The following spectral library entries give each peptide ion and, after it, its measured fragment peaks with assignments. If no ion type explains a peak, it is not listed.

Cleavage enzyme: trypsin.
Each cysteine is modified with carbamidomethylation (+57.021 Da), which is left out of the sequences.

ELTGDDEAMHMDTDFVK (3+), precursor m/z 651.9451
mz: 110.071, int: 44 imm(H)
mz: 120.081, int: 48 imm(F)
mz: 129.102, int: 50 y1-H2O
mz: 130.086, int: 26 y1-NH3
mz: 147.112, int: 51 y1
mz: 197.128, int: 38 y3(2+)
mz: 215.138, int: 100 a2
mz: 225.122, int: 19 b2-H2O
mz: 243.133, int: 11 b2
mz: 246.180, int: 20 y2
mz: 326.170, int: 7 b3-H2O
mz: 393.247, int: 10 y3
mz: 597.764, int: 9 y10(2+)
mz: 609.321, int: 10 y5
mz: 662.286, int: 17 y11(2+)
mz: 719.796, int: 20 y12(2+)
mz: 724.345, int: 8 y6
mz: 805.825, int: 46 y14(2+)
mz: 855.388, int: 23 y7
mz: 856.349, int: 31 y15(2+)
mz: 992.450, int: 37 y8
mz: 1123.484, int: 10 y9
Match confidence: 0.99

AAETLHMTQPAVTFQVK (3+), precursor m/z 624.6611
mz: 101.071, int: 27 imm(Q)
mz: 104.053, int: 40 imm(M)
mz: 110.071, int: 18 imm(H)
mz: 115.087, int: 49 a2
mz: 120.081, int: 17 imm(F)
mz: 129.102, int: 17 y1-H2O
mz: 130.086, int: 17 y1-NH3
mz: 141.102, int: 23 internal PA-CO
mz: 143.081, int: 60 b2
mz: 147.113, int: 21 y1
mz: 169.097, int: 30 internal PA
mz: 187.144, int: 27 internal TL-CO
mz: 201.123, int: 9 internal VT
mz: 215.139, int: 11 internal TL
mz: 221.128, int: 6 internal TF-CO
mz: 246.181, int: 19 y2
mz: 249.123, int: 10 internal TF
mz: 268.165, int: 6 internal PAV
mz: 269.106, int: 11 internal HM
mz: 272.123, int: 10 b3
mz: 276.133, int: 16 internal FQ
mz: 352.197, int: 12 internal TLH
mz: 357.212, int: 13 y3-NH3
mz: 374.239, int: 16 y3
mz: 377.181, int: 27 internal TFQ
mz: 445.259, int: 37 y8(2+)
mz: 476.249, int: 18 internal VTFQ
mz: 481.240, int: 10 internal ETLH
mz: 483.228, int: 11 b9-H2O(2+)
mz: 498.211, int: 11 internal HMTQ
mz: 521.306, int: 30 y4
mz: 622.355, int: 71 y5
mz: 693.864, int: 11 y12(2+)
mz: 721.422, int: 92 y6
mz: 754.353, int: 23 b7
mz: 792.460, int: 44 y7
mz: 837.386, int: 22 b8-H2O
mz: 855.405, int: 22 b8
mz: 889.512, int: 100 y8
mz: 965.449, int: 18 b9-H2O
mz: 983.457, int: 43 b9
mz: 1118.613, int: 12 y10
Match confidence: 0.99

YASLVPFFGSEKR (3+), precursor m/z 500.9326
mz: 102.055, int: 2 imm(E)
mz: 120.081, int: 29 imm(F)
mz: 136.075, int: 100 imm(Y)
mz: 158.092, int: 2 y1-NH3
mz: 169.133, int: 2 internal VP-CO
mz: 173.128, int: 36 internal SL-CO
mz: 175.118, int: 22 y1
mz: 183.112, int: 2 internal SL-H2O
mz: 185.164, int: 4 internal LV-CO
mz: 197.128, int: 3 internal VP
mz: 201.123, int: 33 internal SL
mz: 207.112, int: 48 a2
mz: 213.159, int: 2 internal LV
mz: 217.133, int: 23 internal PF-CO
mz: 235.107, int: 14 b2
mz: 245.128, int: 15 internal PF
mz: 254.149, int: 18 internal ASL-H2O
mz: 272.159, int: 5 internal ASL
mz: 300.191, int: 3 internal SLV
mz: 303.214, int: 11 y2
mz: 304.128, int: 4 b3-H2O
mz: 322.139, int: 5 b3
mz: 362.192, int: 4 y6(2+)
mz: 392.196, int: 3 internal PFF
mz: 417.213, int: 2 b4-H2O
mz: 435.725, int: 7 y7(2+)
mz: 484.252, int: 37 y8(2+)
mz: 516.280, int: 3 b5-H2O
mz: 519.287, int: 3 y4
mz: 533.787, int: 6 y9(2+)
mz: 576.308, int: 28 y5
mz: 723.376, int: 44 y6
mz: 870.444, int: 20 y7
mz: 950.478, int: 2 y8-NH3
mz: 967.496, int: 71 y8
mz: 1066.564, int: 3 y9
Match confidence: 0.99